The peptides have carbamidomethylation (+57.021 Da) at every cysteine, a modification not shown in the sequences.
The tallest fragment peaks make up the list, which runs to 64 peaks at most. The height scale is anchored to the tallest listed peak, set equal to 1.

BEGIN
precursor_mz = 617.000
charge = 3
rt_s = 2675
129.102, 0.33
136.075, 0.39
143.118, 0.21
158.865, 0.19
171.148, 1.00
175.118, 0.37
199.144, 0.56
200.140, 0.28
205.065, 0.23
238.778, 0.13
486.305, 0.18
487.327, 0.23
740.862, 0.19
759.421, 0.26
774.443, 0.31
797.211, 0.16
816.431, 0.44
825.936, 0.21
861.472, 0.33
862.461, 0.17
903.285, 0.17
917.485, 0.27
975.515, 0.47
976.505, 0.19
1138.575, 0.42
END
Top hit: VVVADNLYNSSAEALKR 0.99
Modified residues: none; Calculated mass: 1847.9741 Da; Protein: UDP-glucose 4-epimerase (ASPBRDRAFT_190464, A0A1L9UZN8); Organism: Aspergillus brasiliensis
What each peak is: Imm-Y at 136.075; a2 at 171.148; y1 at 175.118; b2 at 199.144; y3-17^2+ at 200.140; y4 at 487.327; y13^2+ at 740.862; y7 at 774.443; y15^2+ at 825.936; y8 at 861.472; y9 at 975.515; y10 at 1138.575

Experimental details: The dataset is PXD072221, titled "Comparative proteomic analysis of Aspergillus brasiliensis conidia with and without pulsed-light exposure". The biological source of the sample is Aspergillus brasiliensis CBS 101740. The sample: strain: CBS 101740; material: conidia; treatment: pulsed light; dose: 1.24 J/cm2. The protease used was trypsin. Instrument = Q Exactive HF.